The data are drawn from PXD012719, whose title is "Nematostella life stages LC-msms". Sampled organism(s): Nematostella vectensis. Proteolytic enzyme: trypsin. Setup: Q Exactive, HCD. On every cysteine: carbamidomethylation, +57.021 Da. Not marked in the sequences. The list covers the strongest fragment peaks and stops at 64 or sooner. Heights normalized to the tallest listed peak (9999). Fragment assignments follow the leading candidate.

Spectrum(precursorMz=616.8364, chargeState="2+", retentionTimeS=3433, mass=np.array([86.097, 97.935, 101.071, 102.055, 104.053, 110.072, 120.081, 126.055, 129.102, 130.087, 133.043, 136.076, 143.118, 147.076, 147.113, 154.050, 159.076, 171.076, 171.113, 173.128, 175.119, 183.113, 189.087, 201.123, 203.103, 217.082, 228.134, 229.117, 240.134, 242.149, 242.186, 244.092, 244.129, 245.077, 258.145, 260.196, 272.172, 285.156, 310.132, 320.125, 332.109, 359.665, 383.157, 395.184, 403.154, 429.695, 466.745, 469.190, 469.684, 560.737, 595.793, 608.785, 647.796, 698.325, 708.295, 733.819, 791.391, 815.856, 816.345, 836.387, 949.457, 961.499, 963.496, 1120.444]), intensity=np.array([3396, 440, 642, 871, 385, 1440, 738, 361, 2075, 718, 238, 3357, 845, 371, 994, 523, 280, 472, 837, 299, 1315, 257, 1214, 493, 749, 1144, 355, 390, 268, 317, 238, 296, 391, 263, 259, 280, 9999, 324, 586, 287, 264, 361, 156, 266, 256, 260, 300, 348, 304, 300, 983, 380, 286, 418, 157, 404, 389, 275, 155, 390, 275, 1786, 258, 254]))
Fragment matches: 175.119 [y1 +R], 272.172 [y2 +P], 171.113 [b2 +AV], 242.149 [b3 +A], 961.499 [b9], 143.118 [a2], 159.076 [int(AS)], 240.134 [int(EK-H2O)], 244.129 [int(KD)], 258.145 [int(EK)], 86.097 [L/I immonium], 102.055 [E immonium], 120.081 [F immonium]
Best candidate: AVASFLEKDPR
Confidence in the match: 90%
Competing matches: none close
Calculated monoisotopic mass: 1231.6561 Da; Share of listed intensity explained: 44%; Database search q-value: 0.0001; Protein's organism: Nematostella vectensis; Stretches of unproven order: A1-V2, S4-D9